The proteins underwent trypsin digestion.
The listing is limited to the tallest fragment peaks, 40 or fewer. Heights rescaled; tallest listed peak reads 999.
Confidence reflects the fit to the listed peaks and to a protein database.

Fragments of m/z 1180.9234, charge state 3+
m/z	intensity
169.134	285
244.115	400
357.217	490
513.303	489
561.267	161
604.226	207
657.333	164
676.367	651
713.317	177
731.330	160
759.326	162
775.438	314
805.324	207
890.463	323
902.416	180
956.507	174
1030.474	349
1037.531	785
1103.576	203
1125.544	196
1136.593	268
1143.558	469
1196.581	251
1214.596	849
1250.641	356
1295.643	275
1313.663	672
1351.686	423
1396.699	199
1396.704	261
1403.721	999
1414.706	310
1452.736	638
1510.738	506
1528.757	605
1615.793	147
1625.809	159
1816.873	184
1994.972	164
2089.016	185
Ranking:
- ENLFFNHQLAVTNPVSNYTTNVFDVYGVID(-h2o)K (0.85)
PTMs: dehydration on D30
Formula: C163H238N40O49
Calculated mass: 3539.7361 Da
Explained intensity: 77%
Cleavages seen: 20 of 30
Precursor neutral mass: 3539.748 Da
Order not fixed by the main ion series: E1-H7, S16-N17, G27-V28, I29-K31
Peak identities:
169.134	285	?
244.115	400	?
357.217	490	y3
513.303	489	y5
561.267	161	int. PVSNY
604.226	207	?
657.333	164	b11++
676.367	651	y6
713.317	177	?
731.330	160	?
759.326	162	?
775.438	314	y7
805.324	207	?
890.463	323	y8
902.416	180	b7
956.507	174	?
1030.474	349	b8
1037.531	785	y9
1103.576	203	?
1125.544	196	b9-H2O
1136.593	268	y10
1143.558	469	b9
1196.581	251	b10-H2O
1214.596	849	b10
1250.641	356	y11
1295.643	275	b11-H2O
1313.663	672	b11
1351.686	423	y12
1396.699	199	b12-H2O
1396.704	261	?
1403.721	999	?
1414.706	310	b12
1452.736	638	y13
1510.738	506	b13-H2O
1528.757	605	b13
1615.793	147	y14
1625.809	159	b14
1816.873	184	y16
1994.972	164	y18-H2O
2089.016	185	b18